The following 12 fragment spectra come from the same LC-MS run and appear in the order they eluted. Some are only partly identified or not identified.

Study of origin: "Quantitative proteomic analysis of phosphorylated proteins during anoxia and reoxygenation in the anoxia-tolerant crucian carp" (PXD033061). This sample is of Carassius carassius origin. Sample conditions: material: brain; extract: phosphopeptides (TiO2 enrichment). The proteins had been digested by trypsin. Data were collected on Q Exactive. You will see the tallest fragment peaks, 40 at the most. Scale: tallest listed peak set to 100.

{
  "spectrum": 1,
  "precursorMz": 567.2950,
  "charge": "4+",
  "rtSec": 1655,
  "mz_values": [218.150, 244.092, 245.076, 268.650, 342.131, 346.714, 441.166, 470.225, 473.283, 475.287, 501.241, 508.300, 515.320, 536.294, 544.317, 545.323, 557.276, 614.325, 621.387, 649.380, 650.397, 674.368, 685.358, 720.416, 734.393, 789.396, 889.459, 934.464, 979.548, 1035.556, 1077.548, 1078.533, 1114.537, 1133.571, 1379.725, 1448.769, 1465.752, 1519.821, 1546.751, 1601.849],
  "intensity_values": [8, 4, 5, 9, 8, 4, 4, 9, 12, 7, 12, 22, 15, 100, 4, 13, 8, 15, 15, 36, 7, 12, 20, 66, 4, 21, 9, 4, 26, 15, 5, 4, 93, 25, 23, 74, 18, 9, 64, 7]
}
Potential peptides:
#1 LREHIAPEDKPAQVS(+79.97)PTVAK | 90%
Peak assignments:
536.294 b4
1448.769 y14-H3PO4
720.416 b6
1546.751 y14
649.380 b5
508.300 a4
515.320 y5
621.387 a5
1519.821 y15-H3PO4
470.225 int. PEDK
268.650 b4²⁺
342.131 int. PED
218.150 y2
245.076 int. ED
734.393 b13-H2O²⁺
934.464 y17²⁺

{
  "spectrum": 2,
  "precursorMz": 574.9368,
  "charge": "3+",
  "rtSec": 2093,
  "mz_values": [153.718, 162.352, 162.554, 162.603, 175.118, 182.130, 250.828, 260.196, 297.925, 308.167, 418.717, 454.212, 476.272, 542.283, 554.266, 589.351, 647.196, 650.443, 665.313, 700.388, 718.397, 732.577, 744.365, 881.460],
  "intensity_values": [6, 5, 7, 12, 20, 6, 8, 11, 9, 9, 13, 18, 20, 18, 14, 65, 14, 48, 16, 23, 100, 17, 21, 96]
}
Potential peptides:
#1 KRSDS(+79.97)STYELDTIK | 35%
#2 KRS(+79.97)DSSTYELDTIK | 30%
#3 KRSDSS(+79.97)TYELDTIK | 20%
Peak assignments for the first candidate:
718.397 y6
881.460 y7
589.351 y5
700.388 y6-H2O
744.365 b7-H3PO4
476.272 y4
454.212 b8-H3PO4²⁺
260.196 y2

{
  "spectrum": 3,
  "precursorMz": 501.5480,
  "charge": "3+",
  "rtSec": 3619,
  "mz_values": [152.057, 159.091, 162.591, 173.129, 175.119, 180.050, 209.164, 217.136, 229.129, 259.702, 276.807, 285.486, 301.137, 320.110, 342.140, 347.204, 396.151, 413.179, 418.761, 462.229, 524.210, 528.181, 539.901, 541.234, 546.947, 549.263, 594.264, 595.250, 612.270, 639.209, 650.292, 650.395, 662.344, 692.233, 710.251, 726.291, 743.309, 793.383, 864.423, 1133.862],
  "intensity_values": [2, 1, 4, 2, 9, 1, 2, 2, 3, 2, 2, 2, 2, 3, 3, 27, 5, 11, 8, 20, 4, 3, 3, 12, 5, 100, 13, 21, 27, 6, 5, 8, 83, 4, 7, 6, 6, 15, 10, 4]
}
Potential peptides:
#1 TGS(+79.97)NAQAMLSDTAR | 55%
#2 T(+79.97)GSNAQAMLSDTAR | 45%
Peak assignments for the first candidate:
549.263 y5
662.344 y6
347.204 y3
612.270 b7-H3PO4
462.229 y4
793.383 y7
541.234 b6-H3PO4
413.179 b5-H3PO4
864.423 y8
175.119 y1
710.251 b7
743.309 b8-H3PO4
639.209 b6
692.233 b7-H2O
229.129 y2-NH3
342.140 b4-H3PO4

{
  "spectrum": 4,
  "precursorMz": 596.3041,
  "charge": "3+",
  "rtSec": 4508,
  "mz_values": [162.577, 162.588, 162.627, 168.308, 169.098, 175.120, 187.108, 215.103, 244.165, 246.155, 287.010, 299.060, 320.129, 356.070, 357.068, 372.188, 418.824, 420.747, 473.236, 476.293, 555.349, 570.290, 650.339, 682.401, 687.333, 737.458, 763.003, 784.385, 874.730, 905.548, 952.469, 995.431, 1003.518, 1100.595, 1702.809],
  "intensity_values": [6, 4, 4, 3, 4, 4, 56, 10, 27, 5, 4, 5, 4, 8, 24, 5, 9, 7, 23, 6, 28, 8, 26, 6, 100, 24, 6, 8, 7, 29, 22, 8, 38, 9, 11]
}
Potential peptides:
#1 DVTGKDAPPAIS(+79.97)PLTPK | 90%
Peak assignments:
687.333 b7
187.108 a2
1003.518 y9
905.548 y9-H3PO4
555.349 y5
244.165 y2
737.458 y7-H3PO4
952.469 b10
215.103 b2
784.385 b8
372.188 int. GKDA
169.098 int. AP

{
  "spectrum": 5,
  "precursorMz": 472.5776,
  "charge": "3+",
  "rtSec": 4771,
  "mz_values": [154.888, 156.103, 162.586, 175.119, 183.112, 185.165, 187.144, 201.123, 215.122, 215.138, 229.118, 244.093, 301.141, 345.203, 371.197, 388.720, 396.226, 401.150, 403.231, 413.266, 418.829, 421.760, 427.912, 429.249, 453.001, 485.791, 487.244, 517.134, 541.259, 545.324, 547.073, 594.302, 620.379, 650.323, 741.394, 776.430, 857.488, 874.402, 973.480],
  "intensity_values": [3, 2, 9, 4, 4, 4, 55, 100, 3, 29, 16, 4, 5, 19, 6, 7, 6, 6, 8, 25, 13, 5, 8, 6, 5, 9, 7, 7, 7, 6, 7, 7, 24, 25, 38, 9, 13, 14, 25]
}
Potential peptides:
#1 DLTIVSS(+79.97)PTKFK | 85%
Peak assignments:
201.123 a2
187.144 int. LT-CO
215.138 int. LT
973.480 y8
620.379 y5
345.203 y6-H3PO4²⁺
229.118 b2
874.402 y7
776.430 y7-H3PO4
594.302 y10²⁺
388.720 y7-H3PO4²⁺
487.244 y8²⁺
545.324 y10-H3PO4²⁺

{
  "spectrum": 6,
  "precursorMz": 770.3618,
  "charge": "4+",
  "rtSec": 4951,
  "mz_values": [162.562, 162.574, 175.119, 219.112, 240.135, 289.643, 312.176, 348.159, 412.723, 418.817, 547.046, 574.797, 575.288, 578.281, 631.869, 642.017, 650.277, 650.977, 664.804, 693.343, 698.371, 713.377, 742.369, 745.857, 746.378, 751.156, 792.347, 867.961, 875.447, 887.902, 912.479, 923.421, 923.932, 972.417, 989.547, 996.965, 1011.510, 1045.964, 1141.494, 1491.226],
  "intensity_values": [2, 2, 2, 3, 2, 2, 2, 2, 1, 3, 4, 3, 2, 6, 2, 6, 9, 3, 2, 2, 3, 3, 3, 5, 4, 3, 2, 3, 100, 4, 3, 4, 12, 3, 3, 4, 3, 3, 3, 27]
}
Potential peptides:
#1 FAEKPPS(+79.97)RPSS(+79.97)PSSSAVAFLPSLHEHR | 20%
#2 FAEKPPSRPS(+79.97)S(+79.97)PSSSAVAFLPSLHEHR | 20%
#3 FAEKPPSRPSS(+79.97)PSSS(+79.97)AVAFLPSLHEHR | 10%
#4 FAEKPPSRPSS(+79.97)PSS(+79.97)SAVAFLPSLHEHR | 5%
Peak assignments for the first candidate:
875.447 y7
578.281 y4
745.857 precursor-H3PO4⁴⁺
923.421 b18-H3PO4²⁺
887.902 b17-H3PO4²⁺
996.965 b19-H3PO4²⁺
867.961 y16²⁺
972.417 b18²⁺
1045.964 b19²⁺
219.112 b2
175.119 y1
312.176 y2
348.159 b3
289.643 y4²⁺

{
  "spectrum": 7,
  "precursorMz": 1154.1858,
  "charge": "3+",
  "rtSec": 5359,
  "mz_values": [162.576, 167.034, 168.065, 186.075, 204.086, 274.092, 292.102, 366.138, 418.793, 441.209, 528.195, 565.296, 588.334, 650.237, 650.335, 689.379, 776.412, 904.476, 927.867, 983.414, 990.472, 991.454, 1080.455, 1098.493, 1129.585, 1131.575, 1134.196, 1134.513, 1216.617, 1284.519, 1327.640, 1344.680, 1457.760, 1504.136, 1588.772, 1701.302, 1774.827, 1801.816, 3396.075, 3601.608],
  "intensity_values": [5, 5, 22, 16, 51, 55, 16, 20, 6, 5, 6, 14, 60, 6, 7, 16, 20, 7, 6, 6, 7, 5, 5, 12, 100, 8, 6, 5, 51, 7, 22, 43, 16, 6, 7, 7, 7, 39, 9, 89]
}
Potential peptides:
#1 GTPVQHS(+79.97)PVDGEC(+57.02)LEGEMIQSPQQSTPSSGLK | 70%
#2 GT(+79.97)PVQHSPVDGEC(+57.02)LEGEMIQSPQQSTPSSGLK | 20%
Peak assignments for the first candidate:
1129.585 y11
588.334 y6
1216.617 y12
1344.680 y13
1327.640 y13-NH3
776.412 y8
1457.760 y14
689.379 y7
565.296 y11²⁺
904.476 y9
1284.519 b12
1588.772 y15
927.867 b17-H2O²⁺
441.209 int. QSPQ
1080.455 b10-H2O

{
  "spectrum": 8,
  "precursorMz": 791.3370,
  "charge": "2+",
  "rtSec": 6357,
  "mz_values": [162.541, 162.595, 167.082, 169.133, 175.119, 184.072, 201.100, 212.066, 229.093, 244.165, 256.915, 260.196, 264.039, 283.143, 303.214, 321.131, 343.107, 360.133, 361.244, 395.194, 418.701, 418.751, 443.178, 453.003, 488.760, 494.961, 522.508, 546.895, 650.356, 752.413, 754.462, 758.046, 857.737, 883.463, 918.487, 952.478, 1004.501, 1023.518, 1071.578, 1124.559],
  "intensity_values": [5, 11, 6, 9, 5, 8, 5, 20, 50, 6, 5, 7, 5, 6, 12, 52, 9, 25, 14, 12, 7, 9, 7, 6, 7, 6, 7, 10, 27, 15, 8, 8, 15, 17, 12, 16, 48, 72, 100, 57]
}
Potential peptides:
#1 NNMTAS(+79.97)MYDLTIK | 99%
Peak assignments:
1023.518 y9-H3PO4
1124.559 y10-H3PO4
229.093 b2
360.133 b3
212.066 b2-NH3
883.463 y7
952.478 y8-H3PO4
752.413 y6
361.244 y3
343.107 b3-NH3
260.196 y2
443.178 b4-H2O
201.100 a2

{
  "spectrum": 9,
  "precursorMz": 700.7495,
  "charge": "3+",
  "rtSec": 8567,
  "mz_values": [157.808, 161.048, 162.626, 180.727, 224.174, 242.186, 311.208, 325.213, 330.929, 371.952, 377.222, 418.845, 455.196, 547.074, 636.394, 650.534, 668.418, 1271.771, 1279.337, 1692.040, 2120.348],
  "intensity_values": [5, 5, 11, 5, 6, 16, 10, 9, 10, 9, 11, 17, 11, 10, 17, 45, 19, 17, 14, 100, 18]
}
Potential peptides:
#1 LKS(+79.97)PPILPPHLLQVILNK | 60%
Peak assignments:
1692.040 y15
636.394 y11²⁺
1271.771 y11
242.186 b2
311.208 b3-H3PO4
224.174 b2-H2O

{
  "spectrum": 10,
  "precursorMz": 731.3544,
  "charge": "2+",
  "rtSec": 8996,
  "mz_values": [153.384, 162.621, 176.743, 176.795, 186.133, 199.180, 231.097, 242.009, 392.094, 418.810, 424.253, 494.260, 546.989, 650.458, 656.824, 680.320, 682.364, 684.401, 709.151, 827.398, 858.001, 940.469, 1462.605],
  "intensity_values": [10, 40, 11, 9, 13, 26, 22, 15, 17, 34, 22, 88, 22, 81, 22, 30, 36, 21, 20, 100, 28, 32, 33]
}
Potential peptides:
#1 LIS(+79.97)QIFGEPSYK | 90%
Peak assignments:
827.398 y7
494.260 y4
682.364 precursor-H3PO4²⁺
940.469 y8
680.320 y6
199.180 a2
424.253 b4-H3PO4
684.401 b6-H3PO4

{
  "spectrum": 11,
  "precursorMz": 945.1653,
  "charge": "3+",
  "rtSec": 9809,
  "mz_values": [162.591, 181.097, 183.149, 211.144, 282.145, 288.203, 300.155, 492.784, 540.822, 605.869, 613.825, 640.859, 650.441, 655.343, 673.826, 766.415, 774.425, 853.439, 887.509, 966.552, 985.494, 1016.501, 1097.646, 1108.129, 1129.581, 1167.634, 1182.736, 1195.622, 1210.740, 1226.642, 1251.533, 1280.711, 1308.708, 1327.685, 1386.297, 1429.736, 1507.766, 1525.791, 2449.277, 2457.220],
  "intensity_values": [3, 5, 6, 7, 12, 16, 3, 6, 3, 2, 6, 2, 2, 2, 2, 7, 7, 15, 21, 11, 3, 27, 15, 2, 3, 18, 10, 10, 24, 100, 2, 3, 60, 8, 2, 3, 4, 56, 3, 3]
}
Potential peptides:
#1 LGPPRPSS(+79.97)LPILPTTPLYSSLYDLR | 55%
#2 LGPPRPS(+79.97)SLPILPTTPLYSSLYDLR | 45%
Peak assignments for the first candidate:
1226.642 y10
1308.708 b12
1525.791 y13
1016.501 y8
1210.740 b12-H3PO4
887.509 b9-H3PO4
1167.634 a11
288.203 y2
1097.646 b11-H3PO4
853.439 y7
282.145 int. PTT-H2O
1195.622 b11
1327.685 y11
766.415 y6
211.144 int. LP
774.425 b8-H3PO4
183.149 int. LP-CO
613.825 y10²⁺
492.784 b10-H3PO4²⁺
1507.766 y13-H2O
300.155 int. PTT
1280.711 a12
985.494 b9
1129.581 y9
655.343 y11-H2O²⁺
605.869 b12-H3PO4²⁺

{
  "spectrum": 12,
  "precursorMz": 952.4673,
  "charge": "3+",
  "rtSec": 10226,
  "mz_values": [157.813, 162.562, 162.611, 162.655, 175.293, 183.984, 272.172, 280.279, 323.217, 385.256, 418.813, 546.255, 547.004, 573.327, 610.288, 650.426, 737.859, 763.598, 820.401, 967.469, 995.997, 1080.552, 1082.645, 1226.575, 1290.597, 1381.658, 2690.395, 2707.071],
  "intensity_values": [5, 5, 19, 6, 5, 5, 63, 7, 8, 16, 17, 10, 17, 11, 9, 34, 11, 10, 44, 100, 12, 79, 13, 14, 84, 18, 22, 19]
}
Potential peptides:
#1 LPS(+79.97)LGDSVLEQALASDVLFSC(+57.02)STLPR | 45%
#2 LPSLGDS(+79.97)VLEQALASDVLFSC(+57.02)STLPR | 45%
Peak assignments for the first candidate:
967.469 y8
1290.597 b12
1080.552 y9
272.172 y2
820.401 y7
385.256 y3
573.327 y5